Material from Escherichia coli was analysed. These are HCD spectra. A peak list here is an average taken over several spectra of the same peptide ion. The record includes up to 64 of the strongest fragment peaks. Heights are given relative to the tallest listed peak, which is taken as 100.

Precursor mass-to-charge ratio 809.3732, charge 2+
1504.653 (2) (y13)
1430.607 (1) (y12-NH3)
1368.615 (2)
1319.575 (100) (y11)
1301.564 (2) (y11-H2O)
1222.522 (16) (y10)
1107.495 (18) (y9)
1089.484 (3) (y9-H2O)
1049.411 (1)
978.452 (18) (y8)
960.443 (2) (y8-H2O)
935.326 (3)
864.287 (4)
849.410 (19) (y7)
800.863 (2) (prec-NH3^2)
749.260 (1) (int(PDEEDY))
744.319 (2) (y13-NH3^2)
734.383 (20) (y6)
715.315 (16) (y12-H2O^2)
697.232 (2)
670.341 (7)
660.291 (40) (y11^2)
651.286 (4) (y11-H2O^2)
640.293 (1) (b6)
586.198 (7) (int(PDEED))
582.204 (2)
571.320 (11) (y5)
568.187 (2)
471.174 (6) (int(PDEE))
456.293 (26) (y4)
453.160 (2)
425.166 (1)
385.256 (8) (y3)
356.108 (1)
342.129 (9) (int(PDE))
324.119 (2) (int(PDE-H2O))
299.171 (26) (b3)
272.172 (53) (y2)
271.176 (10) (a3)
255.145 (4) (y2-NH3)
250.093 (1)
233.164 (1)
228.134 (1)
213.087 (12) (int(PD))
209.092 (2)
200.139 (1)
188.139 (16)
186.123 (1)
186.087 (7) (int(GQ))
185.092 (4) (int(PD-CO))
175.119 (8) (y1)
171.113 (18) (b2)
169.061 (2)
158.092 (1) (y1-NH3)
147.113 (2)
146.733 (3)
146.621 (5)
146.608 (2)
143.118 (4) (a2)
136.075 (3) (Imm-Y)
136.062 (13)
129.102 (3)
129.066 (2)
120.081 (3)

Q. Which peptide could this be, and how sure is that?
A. LGQPDEEDYDAIPR (99%)